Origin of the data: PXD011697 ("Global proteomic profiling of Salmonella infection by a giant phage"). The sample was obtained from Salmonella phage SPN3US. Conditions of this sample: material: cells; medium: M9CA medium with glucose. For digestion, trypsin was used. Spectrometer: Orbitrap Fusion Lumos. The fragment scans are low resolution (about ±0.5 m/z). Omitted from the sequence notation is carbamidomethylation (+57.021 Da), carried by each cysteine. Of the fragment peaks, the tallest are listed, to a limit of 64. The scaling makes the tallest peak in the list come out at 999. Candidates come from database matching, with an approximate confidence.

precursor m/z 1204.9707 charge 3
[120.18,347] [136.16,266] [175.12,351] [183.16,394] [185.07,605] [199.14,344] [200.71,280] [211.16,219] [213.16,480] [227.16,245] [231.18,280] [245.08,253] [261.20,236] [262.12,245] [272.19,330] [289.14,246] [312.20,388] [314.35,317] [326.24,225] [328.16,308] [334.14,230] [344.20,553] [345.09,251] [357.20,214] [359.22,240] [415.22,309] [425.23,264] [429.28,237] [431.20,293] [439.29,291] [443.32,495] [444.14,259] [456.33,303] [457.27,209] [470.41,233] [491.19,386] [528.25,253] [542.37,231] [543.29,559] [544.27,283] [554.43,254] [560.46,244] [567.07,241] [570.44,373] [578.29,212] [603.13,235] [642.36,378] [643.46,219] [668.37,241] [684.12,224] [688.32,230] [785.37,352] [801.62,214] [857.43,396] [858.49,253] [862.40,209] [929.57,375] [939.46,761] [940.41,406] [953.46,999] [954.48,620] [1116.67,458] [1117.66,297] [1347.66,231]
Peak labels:
mz,ion
120.18,F immonium
136.16,Y immonium
175.12,y1+
185.07,a2+
213.16,b2+
272.19,y5++
314.35,b3+
359.22,y3+
425.23,b4-H2O+
439.29,y4-NH3+
443.32,b4+
456.33,y4+
528.25,a5+
543.29,y5+
642.36,y6+
785.37,y7+
953.46,y9+ or b17++
1116.67,y10+
Best candidate: IVTEIFDEVAEAHLIQPTFITEYPAE(me)VSPLAR
ID confidence: 35%